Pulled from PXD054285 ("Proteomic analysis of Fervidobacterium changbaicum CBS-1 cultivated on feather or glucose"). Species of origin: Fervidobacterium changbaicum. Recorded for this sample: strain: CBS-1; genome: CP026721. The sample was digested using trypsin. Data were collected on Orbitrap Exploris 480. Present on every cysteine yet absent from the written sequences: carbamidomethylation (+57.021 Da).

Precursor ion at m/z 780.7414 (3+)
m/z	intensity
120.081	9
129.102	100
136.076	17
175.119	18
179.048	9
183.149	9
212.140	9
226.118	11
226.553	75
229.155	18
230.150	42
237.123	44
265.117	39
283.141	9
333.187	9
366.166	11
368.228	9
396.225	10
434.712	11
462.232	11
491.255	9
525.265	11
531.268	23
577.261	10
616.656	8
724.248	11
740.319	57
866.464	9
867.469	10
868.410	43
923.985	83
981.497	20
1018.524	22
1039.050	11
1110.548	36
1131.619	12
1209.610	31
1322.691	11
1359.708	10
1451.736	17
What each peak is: y1 +R 175.12, y3 +TG 333.19, y4 +E 462.23, y5 +D 577.26, y6 +Y 740.32, y7 +K 868.41, y7++ 434.71, y8 +I 981.50, y8++ 491.26, y9 +E 1110.55, y10 +V 1209.61, y11 +I 1322.69, y12 +E 1451.74, y16++ 923.99, b2 +TY 265.12, b3 +T 366.17, b9 1018.52, b10 +I 1131.62, b12 +VE 1359.71, y15-H2O++ 866.46, a2 237.12, internal TK-H2O 212.14, internal PQ 226.12, internal TK 230.15, internal PQG 283.14, internal PQGI 396.23, internal PQGIE 525.27, imm(Y) 136.08
Putative peptide: TYTKPQGIEIVEIKYDETGR [0.99]
Modifications: none
Chemical formula: C104H166N26O35
Theoretical neutral mass: 2339.2009 Da
Precursor error: +0.6 ppm
Matched intensity: 68%
Bonds covered: 14 of 19
Protein: Probable glycine dehydrogenase (decarboxylating) subunit 1 (gcvPA, A0ABX5QQR5)
Location: 170-189
Precursor neutral mass: 2339.202 Da
Residues the ladder does not order: T1-Y2, P5-I8, T18-G19